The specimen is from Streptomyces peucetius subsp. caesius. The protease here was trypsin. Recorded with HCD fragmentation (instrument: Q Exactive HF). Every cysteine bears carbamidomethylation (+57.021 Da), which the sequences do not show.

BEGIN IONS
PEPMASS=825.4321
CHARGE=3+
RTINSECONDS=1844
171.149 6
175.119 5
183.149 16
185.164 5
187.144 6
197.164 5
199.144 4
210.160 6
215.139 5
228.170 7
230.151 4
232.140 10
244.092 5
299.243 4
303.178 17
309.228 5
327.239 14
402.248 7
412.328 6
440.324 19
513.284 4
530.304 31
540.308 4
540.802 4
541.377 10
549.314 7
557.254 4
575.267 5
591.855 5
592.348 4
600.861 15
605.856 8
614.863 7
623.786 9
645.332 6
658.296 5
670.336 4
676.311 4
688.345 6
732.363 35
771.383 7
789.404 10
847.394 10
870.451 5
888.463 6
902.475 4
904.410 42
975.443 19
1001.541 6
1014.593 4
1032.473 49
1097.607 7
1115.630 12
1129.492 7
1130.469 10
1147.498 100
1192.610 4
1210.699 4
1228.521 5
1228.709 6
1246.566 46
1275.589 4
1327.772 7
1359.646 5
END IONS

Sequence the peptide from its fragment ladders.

The 3+ precursor ion, m/z 825.4321, has neutral mass 2473.274 Da.

y-ion ladder, read starting at the C-terminus, from H2O plus a proton (19.018):
y1 175.119: +156.101 = R
y2 232.140: +57.021 = G
y3 303.178: +71.038 = A
y4 402.248: +99.070 = V
y5 530.304: +128.056 = Q
y6 645.332: +115.028 = D
y7 732.363: +87.031 = S
y8 847.394: +115.031 = D
y9 904.410: +57.016 = G
y10 975.443: +71.033 = A
y11 1032.473: +57.030 = G
y12 1147.498: +115.025 = D
y13 1246.566: +99.068 = V
y14 1359.646: +113.080 = L/I
How far from the last y ion to MH+? 1114.64 = a gap, left open

b ions read from the N-terminal end; the starting point is a proton (1.007):
b2 228.170: +227.163 = maybe K + V; order not shown
b3 327.239: +99.069 = V
b4 440.324: +113.085 = L/I
b5 541.377: +101.053 = T
b 1014.593: +473.216 = a gap, left open
b 1115.630: +101.037 = T
b 1228.709: +113.079 = L/I
b 1327.772: +99.063 = V

Combined: [gap 227.163]VLT[gap 473.216]TLVDGAGDSDQVAGR. These steps give only the mass of each gap. Each L may be isoleucine.

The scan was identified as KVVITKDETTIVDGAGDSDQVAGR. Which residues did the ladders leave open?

- KV: calculated 227.163, observed 227.163
- KDET: calculated 473.212, observed 473.216
Total: 2473.266 Da calculated, 2473.274 Da from the precursor.

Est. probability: 99%
Matched peaks: {"internal-VV-CO": 171.149, "y_1": 175.119, "internal-IT-CO": 187.144, "internal-VV": 199.144, "b_2-H2O": 210.160, "internal-IT": 215.139, "b_2": 228.170, "internal-TK": 230.151, "y_2": 232.140, "internal-DQ": 244.092, "a_3": 299.243, "y_3": 303.178, "b_3-H2O": 309.228, "b_3": 327.239, "y_4": 402.248, "a_4": 412.328, "b_4": 440.324, "y_5-NH3": 513.284, "y_5": 530.304, "b_5": 541.377, "b_10-H2O^2+": 549.314, "b_11-H2O^2+": 605.856, "b_11^2+": 614.863, "y_13^2+": 623.786, "y_6": 645.332, "y_7": 732.363, "y_8": 847.394, "y_9": 904.410, "y_10": 975.443, "b_9": 1014.593, "y_11": 1032.473, "b_10": 1115.630, "y_12-H2O": 1129.492, "y_12-NH3": 1130.469, "y_12": 1147.498, "b_11-H2O": 1210.699, "b_11": 1228.709, "y_13": 1246.566, "b_12": 1327.772, "y_14": 1359.646}